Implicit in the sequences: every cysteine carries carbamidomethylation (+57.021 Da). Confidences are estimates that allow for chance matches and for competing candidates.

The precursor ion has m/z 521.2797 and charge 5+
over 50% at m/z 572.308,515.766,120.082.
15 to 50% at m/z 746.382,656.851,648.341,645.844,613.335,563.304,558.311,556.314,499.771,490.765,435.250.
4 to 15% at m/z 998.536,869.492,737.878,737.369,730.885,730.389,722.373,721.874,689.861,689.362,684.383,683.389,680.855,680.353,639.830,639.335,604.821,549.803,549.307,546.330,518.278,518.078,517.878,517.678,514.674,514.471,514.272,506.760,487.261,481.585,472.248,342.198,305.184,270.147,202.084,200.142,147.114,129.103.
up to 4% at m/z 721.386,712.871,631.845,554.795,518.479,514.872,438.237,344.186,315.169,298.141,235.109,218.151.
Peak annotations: 120.08 is imm(F), 129.10 is y1-H2O, 147.11 is y1, 200.14 is y2-H2O, 202.08 is int. SN, 218.15 is y2, 235.11 is int. FS, 305.18 is y3, 315.17 is b8(3+), 342.20 is y6(2+), 435.25 is y8(2+), 438.24 is y12(3+), 472.25 is b8(2+), 487.26 is y13(3+), 490.77 is y9-H2O(2+), 499.77 is y9(2+), 506.76 is b9-H2O(2+), 515.77 is b9(2+), 517.68 is prec-H2O(5+), 517.88 is prec-NH3(5+), 518.08 is prec-NH3(5+)+i, 518.28 is prec-NH3(5+)+2i, 518.48 is prec-NH3(5+)+3i, 546.33 is y5, 556.31 is y10(2+), 563.30 is b10-H2O(2+), 572.31 is b10(2+), 604.82 is y11-NH3(2+), 613.34 is y11(2+), 645.84 is b11(2+), 648.34 is y12-NH3(2+), 656.85 is y12(2+), 680.35 is b12-H2O(2+), 680.86 is b12-H2O(2+)+i, 683.39 is y6, 689.36 is b12(2+), 689.86 is b12(2+)+i, 721.39 is y13-H2O(2+), 721.87 is y13-NH3(2+), 722.37 is y13-NH3(2+)+i, 730.39 is y13(2+), 730.89 is y13(2+)+i, 746.38 is b13(2+), 869.49 is y8, 998.54 is y9
Matches: {"KTDRLDVDSLFSNIESVHQISAK": "firm"}
PTMs: none; Chemical formula: C112H184N32O39; Share of listed intensity explained: 86%; Bond coverage: 13 of 22; Source protein: Rho guanine nucleotide exchange factor 38 (ARHGEF38, Q9NXL2)

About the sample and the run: Sample species: Homo sapiens. Digestion: trypsin. MS/MS fragmentation: HCD.